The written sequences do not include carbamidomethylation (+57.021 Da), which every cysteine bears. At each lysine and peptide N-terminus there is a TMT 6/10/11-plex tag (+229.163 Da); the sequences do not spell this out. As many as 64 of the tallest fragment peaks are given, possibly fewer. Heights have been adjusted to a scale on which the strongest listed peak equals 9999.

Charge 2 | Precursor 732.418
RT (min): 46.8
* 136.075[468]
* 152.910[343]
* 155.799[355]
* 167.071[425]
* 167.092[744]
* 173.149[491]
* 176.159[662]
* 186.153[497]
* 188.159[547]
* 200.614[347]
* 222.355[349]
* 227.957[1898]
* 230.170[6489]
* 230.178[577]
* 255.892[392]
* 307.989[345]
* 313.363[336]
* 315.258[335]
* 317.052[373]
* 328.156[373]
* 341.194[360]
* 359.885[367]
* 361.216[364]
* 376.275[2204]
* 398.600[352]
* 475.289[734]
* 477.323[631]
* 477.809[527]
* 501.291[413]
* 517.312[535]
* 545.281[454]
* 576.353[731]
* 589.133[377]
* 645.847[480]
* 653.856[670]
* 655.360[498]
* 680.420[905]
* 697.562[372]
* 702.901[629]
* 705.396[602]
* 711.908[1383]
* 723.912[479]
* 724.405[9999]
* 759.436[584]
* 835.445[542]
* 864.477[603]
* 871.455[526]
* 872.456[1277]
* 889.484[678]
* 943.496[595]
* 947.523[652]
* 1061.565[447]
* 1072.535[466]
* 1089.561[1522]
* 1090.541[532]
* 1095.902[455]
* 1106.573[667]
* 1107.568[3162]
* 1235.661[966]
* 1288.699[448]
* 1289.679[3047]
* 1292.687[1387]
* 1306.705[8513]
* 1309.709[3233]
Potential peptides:
1. MRLEEAEK, probability 90%
PTMs: only the fixed ones; Calculated monoisotopic mass: 1462.8219 Da; Backbone bonds with an ion: 4 of 7; Observed mass: 1462.821 Da; Order not shown by the fragments: M1-R2, L3-E4, A6-E7
Assigned peaks: cleaved tag (230.170) | y1 (376.275) | b2 (517.312) | y3 (576.353) | y4 (705.396) | b4 (759.436) | b5-NH3 (871.455) | y6 (947.523)

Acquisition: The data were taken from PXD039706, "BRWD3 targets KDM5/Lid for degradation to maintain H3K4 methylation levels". Derived from Drosophila melanogaster. Recorded for this sample: material: embryos; time: 18-24 h after egg laying; extract: anti-HA immunoprecipitation; mixed conditions: BRWD3-HA IP and Oregon-R control IP, 3 replicates each. Peptides were generated by digestion with trypsin. Precursors were fragmented using HCD; instrument: Orbitrap Fusion.